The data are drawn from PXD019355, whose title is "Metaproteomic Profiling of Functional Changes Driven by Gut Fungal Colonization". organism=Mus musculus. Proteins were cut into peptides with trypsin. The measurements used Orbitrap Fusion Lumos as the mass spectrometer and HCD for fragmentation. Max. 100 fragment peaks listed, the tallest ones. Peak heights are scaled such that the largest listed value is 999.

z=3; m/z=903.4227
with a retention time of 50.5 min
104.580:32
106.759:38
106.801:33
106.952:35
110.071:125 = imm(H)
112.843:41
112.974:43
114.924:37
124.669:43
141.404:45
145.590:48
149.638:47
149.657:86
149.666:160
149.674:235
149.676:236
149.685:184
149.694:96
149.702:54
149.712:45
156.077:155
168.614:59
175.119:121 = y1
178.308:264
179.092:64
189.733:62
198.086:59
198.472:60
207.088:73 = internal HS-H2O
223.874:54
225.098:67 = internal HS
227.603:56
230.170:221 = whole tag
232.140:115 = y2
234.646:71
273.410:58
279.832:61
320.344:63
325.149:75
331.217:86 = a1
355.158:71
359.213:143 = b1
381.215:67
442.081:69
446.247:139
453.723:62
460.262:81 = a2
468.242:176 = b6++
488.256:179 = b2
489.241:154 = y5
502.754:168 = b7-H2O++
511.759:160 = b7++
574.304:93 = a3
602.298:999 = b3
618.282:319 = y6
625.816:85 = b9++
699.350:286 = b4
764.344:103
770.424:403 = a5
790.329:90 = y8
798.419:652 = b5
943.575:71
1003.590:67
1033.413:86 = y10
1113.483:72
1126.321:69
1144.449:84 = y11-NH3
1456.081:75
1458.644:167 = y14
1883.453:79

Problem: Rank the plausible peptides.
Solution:
- [+229.1629]-EENPVHSVEPSIQENGDEAGEGR | 99%

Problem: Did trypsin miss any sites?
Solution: It has none.

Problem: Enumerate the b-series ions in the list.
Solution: b1, b2, b3, b4, b5, b6, b7 and b9.